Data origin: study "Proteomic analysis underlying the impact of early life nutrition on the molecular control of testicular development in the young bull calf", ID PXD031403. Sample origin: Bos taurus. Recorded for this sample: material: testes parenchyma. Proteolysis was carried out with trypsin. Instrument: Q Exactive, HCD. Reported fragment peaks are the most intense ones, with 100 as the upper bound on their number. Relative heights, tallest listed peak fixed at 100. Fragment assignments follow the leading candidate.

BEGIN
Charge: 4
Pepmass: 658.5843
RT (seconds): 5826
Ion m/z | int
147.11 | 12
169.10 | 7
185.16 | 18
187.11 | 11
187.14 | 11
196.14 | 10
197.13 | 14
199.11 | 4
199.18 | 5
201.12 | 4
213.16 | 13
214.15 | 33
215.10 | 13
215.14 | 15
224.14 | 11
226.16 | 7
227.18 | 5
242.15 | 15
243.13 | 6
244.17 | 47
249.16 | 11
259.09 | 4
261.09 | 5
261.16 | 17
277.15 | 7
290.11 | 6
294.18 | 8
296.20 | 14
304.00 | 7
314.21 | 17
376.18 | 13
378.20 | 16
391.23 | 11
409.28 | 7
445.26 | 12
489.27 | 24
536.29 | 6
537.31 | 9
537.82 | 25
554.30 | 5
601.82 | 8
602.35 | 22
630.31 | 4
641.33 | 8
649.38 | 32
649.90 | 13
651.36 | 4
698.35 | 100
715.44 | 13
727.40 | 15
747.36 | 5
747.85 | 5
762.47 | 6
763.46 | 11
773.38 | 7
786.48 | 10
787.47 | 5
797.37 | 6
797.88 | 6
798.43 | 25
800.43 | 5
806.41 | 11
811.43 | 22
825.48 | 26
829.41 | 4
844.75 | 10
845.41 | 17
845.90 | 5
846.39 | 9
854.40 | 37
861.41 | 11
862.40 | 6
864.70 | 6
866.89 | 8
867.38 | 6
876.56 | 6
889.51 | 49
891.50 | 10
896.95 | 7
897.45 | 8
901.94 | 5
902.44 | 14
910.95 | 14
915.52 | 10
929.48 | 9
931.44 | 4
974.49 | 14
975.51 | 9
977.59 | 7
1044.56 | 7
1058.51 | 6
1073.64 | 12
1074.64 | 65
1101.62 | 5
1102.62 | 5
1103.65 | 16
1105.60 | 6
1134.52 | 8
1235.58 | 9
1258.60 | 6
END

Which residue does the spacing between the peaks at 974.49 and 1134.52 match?
Delta = 160.03; match: cysteine (C) with carbamidomethylation (residue mass 160.03).

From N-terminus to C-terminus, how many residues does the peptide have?
Number of residues: 22.

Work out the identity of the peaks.
147.11 y1, 187.11 a2, 215.10 b2, 226.16 y2-H2O, 244.17 y2, 391.23 y3, 536.29 y4-H2O, 554.30 y4, 641.33 y5, 698.35 y6, 773.38 y19 3+, 806.41 y20 3+, 811.43 y7, 829.41 y14 2+, 844.75 y21 3+, 845.90 b14-NH3 2+, 846.39 b14-NH3 2+ M+1, 854.40 b14 2+, 861.41 b7, 901.94 b15-H2O 2+, 902.44 b15-NH3 2+, 910.95 b15 2+, 974.49 b8, 1134.52 b9, 1235.58 b10

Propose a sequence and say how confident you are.
1) VDVFREDLC(+57.02)TKTENLLGSYFPK, almost certain

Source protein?
Proteasome activator complex subunit 1 (PSME1, Q4U5R3), residues 14 to 35.

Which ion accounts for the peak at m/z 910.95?
The peak at m/z 910.95 is the ion b15 2+, which here means the first 15 residues (VDVFREDLCTKTENL), charge 2+.

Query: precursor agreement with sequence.
Theory gives m/z 658.5835; the error is then +1.2 ppm.